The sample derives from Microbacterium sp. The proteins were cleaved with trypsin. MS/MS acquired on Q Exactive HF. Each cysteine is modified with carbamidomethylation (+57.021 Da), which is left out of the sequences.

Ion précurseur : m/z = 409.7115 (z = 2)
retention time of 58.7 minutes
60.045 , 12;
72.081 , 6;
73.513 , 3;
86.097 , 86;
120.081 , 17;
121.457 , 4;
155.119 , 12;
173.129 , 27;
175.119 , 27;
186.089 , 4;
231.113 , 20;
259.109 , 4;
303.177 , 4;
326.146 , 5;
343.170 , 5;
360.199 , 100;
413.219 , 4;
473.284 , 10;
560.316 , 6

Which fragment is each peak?
175.119 y1; 303.177 y2; 360.199 y3; 473.284 y4; 560.316 y5; 259.109 b2; 343.170 y3-17; 231.113 a2; 186.089 internal GQ; 60.045 immonium S; 86.097 immonium L/I; 120.081 immonium F

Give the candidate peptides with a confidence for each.
[Gln->pyro-Glu]-QFSIGQR
Probability: 0.99
Also possible: n/a

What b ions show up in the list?
b2.

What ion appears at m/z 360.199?
m/z 360.199 is labelled y3, which refers to the last 3 residues (GQR), charge 1+.